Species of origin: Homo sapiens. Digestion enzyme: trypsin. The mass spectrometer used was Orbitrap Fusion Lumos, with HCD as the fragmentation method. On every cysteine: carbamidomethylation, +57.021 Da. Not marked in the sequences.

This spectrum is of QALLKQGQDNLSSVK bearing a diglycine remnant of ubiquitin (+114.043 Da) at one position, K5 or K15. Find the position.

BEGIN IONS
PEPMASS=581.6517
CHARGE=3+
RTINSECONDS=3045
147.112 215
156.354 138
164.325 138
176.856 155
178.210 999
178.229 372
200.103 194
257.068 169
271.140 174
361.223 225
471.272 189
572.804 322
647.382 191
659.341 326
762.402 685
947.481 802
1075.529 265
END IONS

Position of the modification: K5. Written out: QALLK[+114.0429]QGQDNLSSVK. The assignment to K5 agrees with y7 at 762.402, y9 at 947.481 and y10 at 1075.529, while the assignment to K15 does not.

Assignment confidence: 0.99
Identified fragments: y1 +K 147.112, y6 647.382, y7 +D 762.402, y9 +GQ 947.481, y10 +Q 1075.529, y11^2+ +K[+114.0429] 659.341, b2 +QA 200.103